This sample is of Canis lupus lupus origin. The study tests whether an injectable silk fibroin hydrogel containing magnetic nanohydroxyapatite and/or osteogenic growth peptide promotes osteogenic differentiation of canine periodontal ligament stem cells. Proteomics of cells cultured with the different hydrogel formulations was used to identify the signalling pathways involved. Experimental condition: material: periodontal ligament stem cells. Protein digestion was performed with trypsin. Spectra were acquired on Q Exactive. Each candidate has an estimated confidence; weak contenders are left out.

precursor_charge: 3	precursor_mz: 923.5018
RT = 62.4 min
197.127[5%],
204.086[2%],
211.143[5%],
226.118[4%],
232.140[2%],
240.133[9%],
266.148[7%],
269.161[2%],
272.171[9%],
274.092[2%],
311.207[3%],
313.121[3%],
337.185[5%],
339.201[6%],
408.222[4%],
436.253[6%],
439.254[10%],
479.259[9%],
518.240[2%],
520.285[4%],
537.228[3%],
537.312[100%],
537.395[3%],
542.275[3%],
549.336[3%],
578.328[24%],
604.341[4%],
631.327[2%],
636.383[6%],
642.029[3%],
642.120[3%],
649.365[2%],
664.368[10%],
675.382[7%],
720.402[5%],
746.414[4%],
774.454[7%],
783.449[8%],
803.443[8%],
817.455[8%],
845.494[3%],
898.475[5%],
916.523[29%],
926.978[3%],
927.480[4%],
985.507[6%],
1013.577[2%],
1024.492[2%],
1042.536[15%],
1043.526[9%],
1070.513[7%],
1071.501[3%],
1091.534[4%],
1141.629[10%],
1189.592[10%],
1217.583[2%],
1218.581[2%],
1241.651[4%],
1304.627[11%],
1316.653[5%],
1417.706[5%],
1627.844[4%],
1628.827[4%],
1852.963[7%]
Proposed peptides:
- AAPVPPAAAAVPGAPLLDFGSDFVPPAPR (near certain)
PTMs: none | Molecular formula: C130H198N32O35 | Backbone bonds with an ion: 20 of 28 | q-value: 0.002 | Organism: Canis lupus | Specificity: one end was not made by the enzyme
Assignments:
ion	m/z
int. PV	197.127
int. PL	211.143
int. PGA	226.118
b3	240.133
int. PPA	266.148
y5(2+)	269.161
y2	272.171
a4	311.207
int. PPAA	337.185
b4	339.201
int. PPAAA	408.222
b5	436.253
int. PLLD	439.254
int. PPAAAA	479.259
y5-NH3	520.285
y5	537.312
int. PGAPLL	549.336
b7	604.341
y6	636.383
b8	675.382
b9	746.414
y7	783.449
b10	817.455
y8	898.475
b11	916.523
y18(2+)	926.978
y18(2+) iso1	927.480
y9	985.507
b12	1013.577
y10	1042.536
b14	1141.629
y11	1189.592
y12	1304.627
y13	1417.706
y15	1627.844
y18	1852.963